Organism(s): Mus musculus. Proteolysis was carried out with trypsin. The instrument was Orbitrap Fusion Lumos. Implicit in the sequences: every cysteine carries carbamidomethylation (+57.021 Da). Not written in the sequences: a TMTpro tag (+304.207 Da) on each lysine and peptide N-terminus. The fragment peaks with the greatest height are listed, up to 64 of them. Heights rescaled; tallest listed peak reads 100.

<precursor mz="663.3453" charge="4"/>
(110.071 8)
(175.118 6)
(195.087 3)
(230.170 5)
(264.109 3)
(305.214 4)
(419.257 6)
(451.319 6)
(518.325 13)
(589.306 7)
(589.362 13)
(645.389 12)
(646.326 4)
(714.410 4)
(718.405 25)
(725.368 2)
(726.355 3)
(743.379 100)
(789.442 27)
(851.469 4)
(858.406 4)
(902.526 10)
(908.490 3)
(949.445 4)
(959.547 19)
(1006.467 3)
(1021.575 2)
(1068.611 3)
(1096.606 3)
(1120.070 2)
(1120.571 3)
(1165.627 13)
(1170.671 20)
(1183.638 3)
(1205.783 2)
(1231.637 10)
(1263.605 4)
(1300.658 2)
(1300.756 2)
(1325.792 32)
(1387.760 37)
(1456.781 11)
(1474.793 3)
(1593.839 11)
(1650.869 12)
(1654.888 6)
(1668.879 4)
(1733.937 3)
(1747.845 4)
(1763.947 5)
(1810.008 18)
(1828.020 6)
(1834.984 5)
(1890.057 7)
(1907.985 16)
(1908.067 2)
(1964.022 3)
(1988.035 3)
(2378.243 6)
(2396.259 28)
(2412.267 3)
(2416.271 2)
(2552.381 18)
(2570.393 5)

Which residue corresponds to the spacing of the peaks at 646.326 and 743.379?
It works out to 97.053, which fits proline (P) (residue mass 97.053).

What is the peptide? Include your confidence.
1. NVAEALGHS[+79.9663]PKDPGGGGGSVR (99%)

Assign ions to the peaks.
175.12 = y1 | 589.31 = y7 | 646.33 = y8 | 743.38 = y9 | 858.41 = y10 | 1387.76 = y12 | 419.26 = b1 | 518.33 = b2 | 589.36 = b3 | 718.41 = b4 | 789.44 = b5 | 902.53 = b6 | 959.55 = b7 | 1096.61 = b8 | 1263.61 = b9 | 1907.99 = b12 | 725.37 = y9-18 | 726.36 = y9-17 | 1456.78 = y13-98 | 1593.84 = y14-98 | 1650.87 = y15-98 | 1763.95 = y16-98 | 1834.98 = y17-98 | 1964.02 = y18-98 | 1165.63 = b9-98 | 1810.01 = b12-98 | 1068.61 = a8 | 195.09 = int. GH | 645.39 = int. PKD | 110.07 = imm(H) | 305.21 = whole tag